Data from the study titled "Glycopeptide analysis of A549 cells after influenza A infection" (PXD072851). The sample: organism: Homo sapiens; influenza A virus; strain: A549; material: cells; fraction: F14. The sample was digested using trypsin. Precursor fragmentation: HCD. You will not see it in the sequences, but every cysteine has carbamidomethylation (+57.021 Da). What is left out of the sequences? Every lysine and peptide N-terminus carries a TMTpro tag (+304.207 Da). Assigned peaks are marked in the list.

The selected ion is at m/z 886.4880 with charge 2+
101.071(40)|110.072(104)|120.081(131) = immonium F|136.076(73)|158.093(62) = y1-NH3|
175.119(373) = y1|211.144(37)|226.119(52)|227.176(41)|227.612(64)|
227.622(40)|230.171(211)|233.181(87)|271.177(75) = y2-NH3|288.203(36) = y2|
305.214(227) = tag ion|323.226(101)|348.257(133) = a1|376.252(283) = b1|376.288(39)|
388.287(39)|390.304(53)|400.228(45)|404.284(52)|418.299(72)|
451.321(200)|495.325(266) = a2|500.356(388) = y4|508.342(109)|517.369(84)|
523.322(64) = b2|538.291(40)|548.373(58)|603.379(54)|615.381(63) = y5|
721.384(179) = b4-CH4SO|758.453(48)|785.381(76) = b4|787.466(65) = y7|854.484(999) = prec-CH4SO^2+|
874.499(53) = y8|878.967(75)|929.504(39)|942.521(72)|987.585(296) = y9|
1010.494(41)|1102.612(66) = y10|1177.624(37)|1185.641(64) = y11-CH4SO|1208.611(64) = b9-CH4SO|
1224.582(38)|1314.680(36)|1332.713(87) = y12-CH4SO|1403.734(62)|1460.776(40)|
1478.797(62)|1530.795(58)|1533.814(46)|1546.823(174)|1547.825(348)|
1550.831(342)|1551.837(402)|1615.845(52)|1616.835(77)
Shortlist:
1. AFM(ox)DISATDLVLR (confidence 99%)
PTMs: oxidation on M3
Formula: C72[13C]7H131N17[15N]2O24S
Monoisotopic mass: 1770.9511 Da
Mass error: +5.9 ppm
Share of listed intensity explained: 52%
Bond coverage: 10 of 12
Organism: Homo sapiens